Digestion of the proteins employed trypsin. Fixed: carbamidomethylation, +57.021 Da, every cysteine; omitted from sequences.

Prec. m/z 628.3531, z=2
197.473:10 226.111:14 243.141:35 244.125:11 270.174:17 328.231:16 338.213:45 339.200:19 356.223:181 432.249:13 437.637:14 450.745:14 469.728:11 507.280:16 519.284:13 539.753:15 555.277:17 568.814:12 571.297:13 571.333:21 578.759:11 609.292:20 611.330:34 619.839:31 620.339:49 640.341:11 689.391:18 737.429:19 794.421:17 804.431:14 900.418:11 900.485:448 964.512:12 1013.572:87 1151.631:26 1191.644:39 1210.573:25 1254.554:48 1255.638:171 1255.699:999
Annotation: 432.249 (y4), 519.284 (y5 +S), 689.391 (y7 +GI), 900.485 (y9 +PN), 450.745 (y9^2), 1013.572 (y10 +L), 507.280 (y10^2), 571.333 (y11^2 +K), 243.141 (b2 +NK), 356.223 (b3 +L), 737.429 (b7), 338.213 (b3-18), 339.200 (b3-17), 328.231 (a3), 619.839 (precursor-17^2), 1255.699 (precursor)
First choice: NKLPNGISGLSR
Reliability: 0.99
Modifications: none | Chemical formula: C53H94N18O17 | Monoisotopic mass: 1254.7044 Da | Error: -10.2 ppm | Explained intensity: 76% | Cleavages seen: 6 of 11 | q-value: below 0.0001